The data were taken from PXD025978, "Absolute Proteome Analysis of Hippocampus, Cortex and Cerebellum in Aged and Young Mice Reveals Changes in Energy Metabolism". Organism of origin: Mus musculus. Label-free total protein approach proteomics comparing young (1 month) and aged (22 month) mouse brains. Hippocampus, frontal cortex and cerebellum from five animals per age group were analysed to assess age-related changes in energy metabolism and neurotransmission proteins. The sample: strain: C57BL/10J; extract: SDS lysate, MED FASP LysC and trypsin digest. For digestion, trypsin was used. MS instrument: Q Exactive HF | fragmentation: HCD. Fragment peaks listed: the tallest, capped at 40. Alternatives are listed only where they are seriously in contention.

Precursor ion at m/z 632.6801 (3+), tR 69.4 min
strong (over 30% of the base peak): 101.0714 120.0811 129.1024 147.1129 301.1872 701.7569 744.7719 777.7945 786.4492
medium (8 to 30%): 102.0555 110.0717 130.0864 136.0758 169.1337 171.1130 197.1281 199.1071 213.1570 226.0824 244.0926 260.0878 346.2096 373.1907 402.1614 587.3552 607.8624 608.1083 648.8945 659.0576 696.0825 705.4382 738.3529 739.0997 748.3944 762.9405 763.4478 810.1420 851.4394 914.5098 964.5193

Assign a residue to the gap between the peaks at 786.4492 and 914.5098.
Taking the difference yields 128.0606, in agreement with glutamine (Q), residue mass 128.0586.

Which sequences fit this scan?
ENQDIRLLQAQLQAQK, probability 0.99

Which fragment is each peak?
{"imm(Q)": 101.0714, "y1": 147.1129, "y1-18": 129.1024, "y7": 786.4492, "b2-18": 226.0824, "y5": 587.3552, "a1": 102.0555, "y13^2+ isotope": 763.4478, "y12^2+": 705.4382, "b6-18": 738.3529, "y3": 346.2096, "y1-17": 130.0864, "y13^2+": 762.9405, "b7-18": 851.4394, "y8": 914.5098, "b8-18": 964.5193, "b2": 244.0926, "y11^2+": 648.8945}

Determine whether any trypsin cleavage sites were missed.
Yes; the enzyme missed 1, after R6.

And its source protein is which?
Pre-B-cell leukemia transcription factor-interacting protein 1 (Pbxip1, Q3TVI8), residues 278 to 293.

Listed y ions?
y1, y3, y5, y7, y8, y11, y12 and y13.

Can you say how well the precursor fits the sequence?
Theory gives m/z 632.6814; the error is then -2.1 ppm.